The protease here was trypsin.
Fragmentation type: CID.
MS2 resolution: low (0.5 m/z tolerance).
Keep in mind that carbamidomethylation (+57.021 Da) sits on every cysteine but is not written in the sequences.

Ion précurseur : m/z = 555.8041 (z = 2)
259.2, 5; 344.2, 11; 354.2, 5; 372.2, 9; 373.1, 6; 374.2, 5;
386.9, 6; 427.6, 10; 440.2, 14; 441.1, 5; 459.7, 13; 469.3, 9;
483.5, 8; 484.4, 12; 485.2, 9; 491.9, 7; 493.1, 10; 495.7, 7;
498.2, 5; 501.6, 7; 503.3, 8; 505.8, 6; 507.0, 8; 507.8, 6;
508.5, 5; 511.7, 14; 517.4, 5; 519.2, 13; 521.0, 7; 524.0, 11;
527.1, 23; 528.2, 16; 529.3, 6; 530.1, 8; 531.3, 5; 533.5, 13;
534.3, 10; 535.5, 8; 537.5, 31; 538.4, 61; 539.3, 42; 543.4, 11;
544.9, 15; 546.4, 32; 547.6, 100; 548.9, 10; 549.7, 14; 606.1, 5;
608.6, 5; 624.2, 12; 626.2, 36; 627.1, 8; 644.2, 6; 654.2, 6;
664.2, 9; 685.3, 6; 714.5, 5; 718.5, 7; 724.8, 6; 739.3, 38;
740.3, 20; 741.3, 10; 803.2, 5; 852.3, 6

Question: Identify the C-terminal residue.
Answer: That is arginine (R).

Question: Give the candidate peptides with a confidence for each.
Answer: GSNIIVSAHGR (confidence 0.99)

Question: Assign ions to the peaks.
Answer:
y4: 440.2
y5: 527.1
y6: 626.2
y7: 739.3
y8: 852.3
b3: 259.2
b4: 372.2
b4-H2O: 354.2
b7-NH3: 654.2
a4: 344.2
precursor-H2O^2: 546.4
precursor-NH3^2: 547.6
y4 iso1: 441.1
y6 iso1: 627.1
y7 iso1: 740.3

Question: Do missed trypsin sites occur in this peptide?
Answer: The peptide contains none.

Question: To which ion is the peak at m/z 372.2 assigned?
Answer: m/z 372.2 is due to b4, that is, the first 4 residues (GSNI), charge 1+.

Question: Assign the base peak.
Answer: The ion observed at m/z 547.6 is precursor-NH3^2. It represents the whole peptide after loss of ammonia.